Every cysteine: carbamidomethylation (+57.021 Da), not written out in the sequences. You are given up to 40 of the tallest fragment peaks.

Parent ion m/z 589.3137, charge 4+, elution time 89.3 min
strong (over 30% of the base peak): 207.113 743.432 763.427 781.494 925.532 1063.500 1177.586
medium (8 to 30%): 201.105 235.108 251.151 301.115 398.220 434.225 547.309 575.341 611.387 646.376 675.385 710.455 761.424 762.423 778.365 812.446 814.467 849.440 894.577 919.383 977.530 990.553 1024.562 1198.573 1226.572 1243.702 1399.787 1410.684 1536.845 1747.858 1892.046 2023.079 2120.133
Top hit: YAPMLNQHGVADYLAVHTLLK - very high, 99%
Elemental formula: C108H168N28O29S | Matched intensity: 25% | Bonds covered: 10 of 20 | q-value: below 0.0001 | Residues whose order the peaks leave open: Y1-A2, L5-Q7, G9-V10, A11-Y13, H17-K21
Peak annotations:
- 207.113: a2
- 235.108: b2
- 611.387: y5
- 710.455: y6
- 778.365: b14-H2O++
- 781.494: y7
- 894.577: y8
- 1243.702: y11
- 1399.787: y13
- 1536.845: y14
- 1892.046: y17
- 2023.079: y18
- 2120.133: y19

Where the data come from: Sample conditions: organism: Cuerna striata; material: spermatostyles (pooled from several males); extract: SDS-PAGE gel slice, in-gel tryptic digest; fraction: gel slice 3. The proteins had been digested by trypsin. MS/MS acquired on Orbitrap Fusion Lumos.